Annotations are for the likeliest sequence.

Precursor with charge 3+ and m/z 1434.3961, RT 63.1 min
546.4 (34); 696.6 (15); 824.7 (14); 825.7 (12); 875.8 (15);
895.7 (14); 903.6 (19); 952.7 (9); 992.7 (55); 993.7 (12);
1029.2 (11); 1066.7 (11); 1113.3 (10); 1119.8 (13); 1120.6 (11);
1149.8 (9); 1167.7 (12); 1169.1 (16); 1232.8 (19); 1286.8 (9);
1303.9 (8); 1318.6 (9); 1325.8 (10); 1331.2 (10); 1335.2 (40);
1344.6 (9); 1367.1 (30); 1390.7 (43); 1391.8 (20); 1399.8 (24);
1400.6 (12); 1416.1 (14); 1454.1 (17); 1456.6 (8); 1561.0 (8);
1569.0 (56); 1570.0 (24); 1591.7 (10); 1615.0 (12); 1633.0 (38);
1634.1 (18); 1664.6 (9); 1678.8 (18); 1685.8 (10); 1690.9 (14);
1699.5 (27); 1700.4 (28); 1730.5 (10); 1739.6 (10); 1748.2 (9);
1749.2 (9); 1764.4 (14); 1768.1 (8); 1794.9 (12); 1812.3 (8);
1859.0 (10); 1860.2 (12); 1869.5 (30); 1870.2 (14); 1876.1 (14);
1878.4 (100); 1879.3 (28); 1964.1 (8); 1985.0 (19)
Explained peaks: 546.4 [y5], 903.6 [y8], 1119.8 [y10], 1232.8 [y11], 1390.7 [y13], 1633.0 [y15], 1876.1 [y17], 1367.1 [y25(2+)], 1739.6 [y33(2+)], 696.6 [b6], 824.7 [b7], 895.7 [b8], 952.7 [b9], 1066.7 [b10], 1167.7 [b11], 1325.8 [b13], 1454.1 [b14], 1569.0 [b15], 1768.1 [b17], 992.7 [b19(2+)], 1335.2 [b25(2+)], 1399.8 [b26(2+)], 1456.6 [b27(2+)], 1764.4 [b33(2+)], 1878.4 [b35(2+)], 1286.8 [y12-NH3], 1615.0 [y15-H2O], 1859.0 [y17-NH3], 1730.5 [y33-H2O(2+)], 1149.8 [b11-H2O], 1812.3 [b34-H2O(2+)], 1869.5 [b35-H2O(2+)], 1391.8 [y13 isotope], 1570.0 [b15 isotope], 1634.1 [y15 isotope], 1860.2 [y17-NH3 isotope]
Putative IDs:
* VRELVVQAGNTGTQDKATDLQ[+0.9840]SIQDEISALTDEIDGISNR (45%)
* VRELVVQAGNTGTQDKATDLQSIQ[+0.9840]DEISALTDEIDGISNR (30%)
* VRELVVQAGNTGTQ[+0.9840]DKATDLQSIQDEISALTDEIDGISNR (10%)
Same sequence; the site is what is uncertain.
Taxon: Bacillus subtilis

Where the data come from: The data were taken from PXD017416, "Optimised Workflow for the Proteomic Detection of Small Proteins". The sample originates from Bacillus subtilis subsp. subtilis str. 168. Recorded for this sample: strain: 168 trp+; material: cells (intracellular proteins); extract: Arg-C digest; method: LTQ Orbitrap Elite, CID. The technique used to fragment the peptides was CID. Fragment masses are of low resolution, good to about 0.5 m/z.